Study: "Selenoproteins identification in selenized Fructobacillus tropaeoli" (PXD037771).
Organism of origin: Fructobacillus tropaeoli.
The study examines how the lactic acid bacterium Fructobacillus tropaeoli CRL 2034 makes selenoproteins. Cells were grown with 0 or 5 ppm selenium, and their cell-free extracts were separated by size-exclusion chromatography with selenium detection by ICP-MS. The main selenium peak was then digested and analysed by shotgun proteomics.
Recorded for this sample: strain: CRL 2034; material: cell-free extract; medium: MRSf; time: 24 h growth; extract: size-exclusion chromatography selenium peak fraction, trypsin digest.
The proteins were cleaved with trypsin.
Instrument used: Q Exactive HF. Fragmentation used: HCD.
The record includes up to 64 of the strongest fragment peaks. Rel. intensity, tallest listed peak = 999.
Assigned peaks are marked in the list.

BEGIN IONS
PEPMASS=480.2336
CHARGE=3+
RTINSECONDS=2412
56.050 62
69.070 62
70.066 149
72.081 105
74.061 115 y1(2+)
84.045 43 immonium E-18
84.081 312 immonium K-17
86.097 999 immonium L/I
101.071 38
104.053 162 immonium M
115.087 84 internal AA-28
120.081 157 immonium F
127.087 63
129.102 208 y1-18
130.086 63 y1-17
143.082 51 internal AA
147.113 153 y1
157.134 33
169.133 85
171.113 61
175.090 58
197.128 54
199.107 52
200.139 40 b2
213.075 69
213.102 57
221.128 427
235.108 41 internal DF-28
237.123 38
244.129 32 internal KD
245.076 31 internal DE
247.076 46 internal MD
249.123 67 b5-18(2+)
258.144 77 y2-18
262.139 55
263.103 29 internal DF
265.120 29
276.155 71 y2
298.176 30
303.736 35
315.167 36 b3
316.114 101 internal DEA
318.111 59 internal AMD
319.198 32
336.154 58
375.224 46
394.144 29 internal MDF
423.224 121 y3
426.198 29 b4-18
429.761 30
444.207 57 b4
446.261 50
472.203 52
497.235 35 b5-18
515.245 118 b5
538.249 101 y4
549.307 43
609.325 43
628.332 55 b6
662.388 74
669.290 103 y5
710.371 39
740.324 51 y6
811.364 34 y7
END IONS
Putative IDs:
#1 AKDEAIAAMDFEK (99%)
Calculated mass: 1437.6810 Da
Mass error: -1.4 ppm
Share of listed intensity explained: 65%
From protein: ATP-binding subunit ClpA (ClpA) (FTRO_0050940, A0A3F3H046)
Protein positions: 430-442
Taxon: Fructobacillus tropaeoli
Measured neutral mass: 1437.679 Da
Order taken from the database: A1-K2
Likely co-fragmented peptide: TPVIMVTAK (2+, m/z 480.28): 199.107 -> b2, 298.176 -> b3, 319.198 -> y3, 549.307 -> y5, 662.388 -> y6